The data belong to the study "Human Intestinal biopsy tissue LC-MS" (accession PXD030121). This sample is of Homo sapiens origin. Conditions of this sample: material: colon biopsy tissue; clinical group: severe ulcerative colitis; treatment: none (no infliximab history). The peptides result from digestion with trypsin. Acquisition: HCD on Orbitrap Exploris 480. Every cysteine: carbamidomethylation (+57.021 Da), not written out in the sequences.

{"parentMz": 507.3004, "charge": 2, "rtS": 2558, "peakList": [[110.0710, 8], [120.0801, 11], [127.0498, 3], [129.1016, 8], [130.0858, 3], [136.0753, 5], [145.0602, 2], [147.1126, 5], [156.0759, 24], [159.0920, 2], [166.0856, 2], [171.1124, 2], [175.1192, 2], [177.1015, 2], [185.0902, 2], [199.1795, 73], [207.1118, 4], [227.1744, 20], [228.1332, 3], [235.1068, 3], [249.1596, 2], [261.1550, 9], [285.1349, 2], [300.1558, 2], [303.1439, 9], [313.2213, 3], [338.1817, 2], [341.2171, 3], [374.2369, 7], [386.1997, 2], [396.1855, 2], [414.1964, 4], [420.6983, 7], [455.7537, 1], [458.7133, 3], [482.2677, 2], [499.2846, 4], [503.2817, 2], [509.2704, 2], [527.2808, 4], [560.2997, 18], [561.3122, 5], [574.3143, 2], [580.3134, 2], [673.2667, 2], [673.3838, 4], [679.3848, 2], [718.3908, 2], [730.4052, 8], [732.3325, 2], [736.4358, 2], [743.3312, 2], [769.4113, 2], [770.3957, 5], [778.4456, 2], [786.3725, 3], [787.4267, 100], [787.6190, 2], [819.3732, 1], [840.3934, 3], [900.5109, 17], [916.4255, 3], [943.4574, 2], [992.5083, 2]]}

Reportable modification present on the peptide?
Modifications to report: none.

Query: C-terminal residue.
Lysine (K)

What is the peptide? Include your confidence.
LLGGIGELNK
Probability: 0.99

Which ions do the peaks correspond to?
- 147.11: y1 +K
- 261.16: y2 +N
- 374.24: y3 +L
- 503.28: y4 +E
- 560.30: y5 +G
- 673.38: y6 +I
- 730.41: y7 +G
- 787.43: y8 +G
- 900.51: y9 +L
- 227.17: b2 +LL
- 341.22: b4 +GG
- 129.10: y1-H2O
- 130.09: y1-NH3
- 769.41: y8-H2O
- 770.40: y8-NH3
- 199.18: a2
- 313.22: a4
- 171.11: internal LG
- 228.13: internal LN
- 300.16: internal IGE
- 414.20: internal GELN

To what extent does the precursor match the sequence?
By calculation the m/z is 507.3031, which means an error of -5.4 ppm.